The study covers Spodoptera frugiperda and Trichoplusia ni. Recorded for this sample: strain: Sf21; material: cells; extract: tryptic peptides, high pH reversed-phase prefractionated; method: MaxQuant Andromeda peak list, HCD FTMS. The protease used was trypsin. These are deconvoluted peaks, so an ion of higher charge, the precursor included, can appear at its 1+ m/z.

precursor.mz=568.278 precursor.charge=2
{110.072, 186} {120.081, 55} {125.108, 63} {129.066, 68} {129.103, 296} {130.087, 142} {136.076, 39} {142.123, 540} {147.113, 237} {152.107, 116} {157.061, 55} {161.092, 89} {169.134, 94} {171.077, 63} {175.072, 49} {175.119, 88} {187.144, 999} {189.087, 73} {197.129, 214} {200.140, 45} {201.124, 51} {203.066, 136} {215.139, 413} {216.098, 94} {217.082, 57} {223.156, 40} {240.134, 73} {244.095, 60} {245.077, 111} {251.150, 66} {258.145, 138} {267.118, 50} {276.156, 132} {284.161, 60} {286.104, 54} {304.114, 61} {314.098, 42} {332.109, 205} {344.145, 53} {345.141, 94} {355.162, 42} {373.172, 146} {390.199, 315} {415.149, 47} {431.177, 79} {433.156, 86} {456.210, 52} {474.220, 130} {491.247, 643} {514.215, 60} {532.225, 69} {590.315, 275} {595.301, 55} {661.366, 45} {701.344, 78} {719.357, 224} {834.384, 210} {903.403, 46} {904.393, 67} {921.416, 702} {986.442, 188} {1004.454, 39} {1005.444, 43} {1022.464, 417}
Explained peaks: y1-H2O (129.103), y1-NH3 (130.087), y1 (147.113), int. TS-CO (161.092), int. TS-H2O (171.077), int. SD-CO (175.072), a2 (187.144), int. TS (189.087), b2-H2O (197.129), int. VT (201.124), int. SD (203.066), b2 (215.139), int. TN (216.098), int. DE-CO (217.082), int. NE (244.095), int. DE (245.077), y2-H2O (258.145), y2 (276.156), b3-H2O (284.161), int. TSD-H2O (286.104), int. TSD (304.114), int. SDE-H2O (314.098), int. SDE (332.109), int. DEV (344.145), int. TNE (345.141), y3-NH3 (373.172), y3 (390.199), int. SDEV (431.177), int. TSDE (433.156), y4-NH3 (474.220), y4 (491.247), y5 (590.315), y6-H2O (701.344), y6 (719.357), y7 (834.384), y8-H2O (903.403), y8-NH3 (904.393), y8 (921.416), y9-H2O (1004.454), y9-NH3 (1005.444), y9 (1022.464)
Candidate: ITSDEVTNEK, near certain
Mods: none
Chemical formula: C46H78N12O21
Share of listed intensity explained: 78%
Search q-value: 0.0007
Residues the ladder does not order: none